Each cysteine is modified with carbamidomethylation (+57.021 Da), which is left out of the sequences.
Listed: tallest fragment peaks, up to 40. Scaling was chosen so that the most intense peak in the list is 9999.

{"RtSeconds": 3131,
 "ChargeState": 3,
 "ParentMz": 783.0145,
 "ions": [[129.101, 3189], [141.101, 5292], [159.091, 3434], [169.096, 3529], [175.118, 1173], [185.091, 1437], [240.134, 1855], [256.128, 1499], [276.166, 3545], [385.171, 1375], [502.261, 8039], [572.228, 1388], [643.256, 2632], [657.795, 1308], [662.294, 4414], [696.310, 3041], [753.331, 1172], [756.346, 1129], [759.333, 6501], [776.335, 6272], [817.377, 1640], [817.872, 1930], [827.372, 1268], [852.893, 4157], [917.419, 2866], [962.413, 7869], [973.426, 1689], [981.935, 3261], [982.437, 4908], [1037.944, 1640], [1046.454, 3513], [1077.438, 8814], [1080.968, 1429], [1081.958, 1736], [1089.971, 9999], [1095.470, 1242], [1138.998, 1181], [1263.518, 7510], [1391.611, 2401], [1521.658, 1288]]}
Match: APSEEEALEKWDWNCPETR
Confidence: firm
Formula: C101H147N27O36S
Mass error: -0.3 ppm
Bond coverage: 17 of 18
From protein: Probable ATP-dependent RNA helicase DHX34 (DHX34, Q14147)
Protein's organism: Homo sapiens
Measured neutral mass: 2346.022 Da
Order not fixed by the main ion series: P16-E17
Peak annotations:
a2: 141.101
imm W: 159.091
b2: 169.096
y1: 175.118
internal PS: 185.091
b3: 256.128
y2: 276.166
b4: 385.171
y4: 502.261
b6: 643.256
y5: 662.294
y10^2: 696.310
y18^3: 759.333
y6: 776.335
y12^2: 817.377
y12^2+i: 817.872
b8: 827.372
y13^2: 852.893
y14^2: 917.419
y7: 962.413
y15-NH3^2: 973.426
y15^2: 981.935
y15^2+i: 982.437
y16-NH3^2: 1037.944
y16^2: 1046.454
y8: 1077.438
y17-H2O^2: 1080.968
y17^2: 1089.971
y9: 1263.518
y10: 1391.611

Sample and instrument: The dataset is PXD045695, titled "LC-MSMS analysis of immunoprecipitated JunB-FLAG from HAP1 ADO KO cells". This sample is of Homo sapiens origin. Conditions of this sample: strain: HAP1; material: cells; genotype: ADO knockout, transfected with JUNB-FLAG plasmid; health: chronic myelogenous leukemia derived cell line; treatment: non-targeting control siRNA; dose: 25 nM siRNA; medium: IMDM; extract: JUNB-FLAG immunoprecipitation (Flag-Trap), Arg-C digest. Recorded with HCD fragmentation (instrument: Orbitrap Eclipse).